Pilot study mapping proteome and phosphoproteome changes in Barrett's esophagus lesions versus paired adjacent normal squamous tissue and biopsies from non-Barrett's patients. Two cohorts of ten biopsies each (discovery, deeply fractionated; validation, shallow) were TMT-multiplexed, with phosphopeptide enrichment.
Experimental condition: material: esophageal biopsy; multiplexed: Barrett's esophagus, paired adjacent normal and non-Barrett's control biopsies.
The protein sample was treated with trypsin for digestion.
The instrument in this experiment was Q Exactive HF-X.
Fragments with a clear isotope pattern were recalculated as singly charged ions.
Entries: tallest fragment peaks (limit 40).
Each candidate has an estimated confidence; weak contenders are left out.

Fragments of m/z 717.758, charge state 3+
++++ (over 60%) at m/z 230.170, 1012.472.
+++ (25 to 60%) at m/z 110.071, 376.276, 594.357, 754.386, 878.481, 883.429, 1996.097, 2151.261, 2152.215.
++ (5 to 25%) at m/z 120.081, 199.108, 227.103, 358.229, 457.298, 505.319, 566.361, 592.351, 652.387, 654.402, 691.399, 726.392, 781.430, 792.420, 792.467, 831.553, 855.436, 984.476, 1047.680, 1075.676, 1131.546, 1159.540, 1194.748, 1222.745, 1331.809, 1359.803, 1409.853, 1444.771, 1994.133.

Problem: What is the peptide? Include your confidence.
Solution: [TMT6plex]-MIK[TMT6plex]PFFHSLSEK[TMT6plex] 0.99

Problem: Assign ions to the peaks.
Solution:
110.07,imm H
120.08,imm F
230.17,tag ion
376.28,y1
505.32,y2
592.35,y3
792.47,y5
831.55,b3
1047.68,a5
1075.68,b5
1194.75,a6
1222.75,b6
1331.81,a7
1359.80,b7
2151.26,parent

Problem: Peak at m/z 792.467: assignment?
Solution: The identity of the m/z 792.467 peak is y5: the last 5 residues (SLSEK), charge 1+.

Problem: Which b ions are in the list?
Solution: b3, b5, b6 and b7.